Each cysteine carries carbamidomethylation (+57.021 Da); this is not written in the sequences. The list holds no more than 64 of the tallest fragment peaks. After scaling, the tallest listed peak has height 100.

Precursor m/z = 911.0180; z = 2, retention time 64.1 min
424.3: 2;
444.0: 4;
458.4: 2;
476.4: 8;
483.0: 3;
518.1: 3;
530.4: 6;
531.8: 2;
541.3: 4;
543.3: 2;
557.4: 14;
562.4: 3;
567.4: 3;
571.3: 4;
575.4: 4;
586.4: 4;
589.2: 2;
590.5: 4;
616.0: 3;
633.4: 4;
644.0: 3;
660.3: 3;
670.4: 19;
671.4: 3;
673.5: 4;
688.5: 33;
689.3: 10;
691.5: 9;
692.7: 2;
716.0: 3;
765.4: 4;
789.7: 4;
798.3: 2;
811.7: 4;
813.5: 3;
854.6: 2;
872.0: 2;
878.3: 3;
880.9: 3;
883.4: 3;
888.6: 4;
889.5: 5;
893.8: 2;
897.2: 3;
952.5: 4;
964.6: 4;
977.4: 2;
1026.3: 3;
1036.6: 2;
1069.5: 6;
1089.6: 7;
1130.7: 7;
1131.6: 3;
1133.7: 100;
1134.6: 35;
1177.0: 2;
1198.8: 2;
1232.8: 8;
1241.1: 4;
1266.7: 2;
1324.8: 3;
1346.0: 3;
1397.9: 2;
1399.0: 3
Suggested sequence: GISAFLVPM(+15.99)PTPGLTLGK(+6.02)
Assignment confidence: high
Matched intensity: 63%; Source protein: Short-chain specific acyl-CoA dehydrogenase, mitochondrial (Acads, Q07417); Protein's organism: Mus musculus
Fragment ions: y4 = 424.3, y7 = 691.5, y9 = 889.5, y10 = 1036.6, y11 = 1133.7, y11^2+ = 567.4, y12 = 1232.8, y13 = 1346.0, b5 = 476.4, b7 = 688.5, b11 = 1130.7, b14 = 1397.9, b5-H2O = 458.4, b6-H2O = 571.3, b7-H2O = 670.4, b13-H2O = 1266.7, b7 isotope = 689.3, y7 isotope = 692.7, b11 isotope = 1131.6, y11 isotope = 1134.6

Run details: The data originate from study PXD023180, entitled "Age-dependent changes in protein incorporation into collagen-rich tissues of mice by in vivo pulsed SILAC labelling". The sample analysed here came from Mus musculus. The sample: treatment: pulsed SILAC heavy lysine diet. The protease used was trypsin. Fragmentation used: CID. Expect fragment mass errors of up to 0.5 m/z.